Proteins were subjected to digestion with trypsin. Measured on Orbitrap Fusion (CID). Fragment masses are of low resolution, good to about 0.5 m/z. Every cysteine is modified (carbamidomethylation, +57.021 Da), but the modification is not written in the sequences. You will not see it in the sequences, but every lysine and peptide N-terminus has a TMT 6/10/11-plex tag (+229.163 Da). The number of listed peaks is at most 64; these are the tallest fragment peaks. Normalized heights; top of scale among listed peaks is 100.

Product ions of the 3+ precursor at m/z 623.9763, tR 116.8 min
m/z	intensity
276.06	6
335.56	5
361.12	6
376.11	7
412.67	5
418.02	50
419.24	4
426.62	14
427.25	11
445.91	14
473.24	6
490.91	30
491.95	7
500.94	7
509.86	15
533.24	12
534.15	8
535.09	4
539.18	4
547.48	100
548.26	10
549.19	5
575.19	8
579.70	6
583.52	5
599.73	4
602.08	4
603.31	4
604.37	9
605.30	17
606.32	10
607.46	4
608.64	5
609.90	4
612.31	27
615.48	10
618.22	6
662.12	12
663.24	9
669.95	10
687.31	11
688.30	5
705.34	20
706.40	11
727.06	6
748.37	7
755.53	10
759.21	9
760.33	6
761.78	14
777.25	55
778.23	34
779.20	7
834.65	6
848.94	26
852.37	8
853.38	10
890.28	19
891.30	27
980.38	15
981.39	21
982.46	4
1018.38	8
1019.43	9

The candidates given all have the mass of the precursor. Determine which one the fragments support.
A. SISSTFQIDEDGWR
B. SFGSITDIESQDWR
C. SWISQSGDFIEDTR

A, which is SISSTFQIDEDGWR. Matches among the b and y ions: 14 for A, 5 for B and 2 for C.

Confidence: 99%
Fragment matches:
361.12 y2
418.02 y3
445.91 y7++
490.91 b7++
509.86 y8++
533.24 y4
547.48 b8++
662.12 y5
687.31 b5-H2O
688.30 b5-H2O iso1
705.34 b5
706.40 b5 iso1
755.53 b12++
759.21 y6-H2O
760.33 y6-H2O iso1
777.25 y6
778.23 y6 iso1
852.37 b6
890.28 y7
980.38 b7
1018.38 y8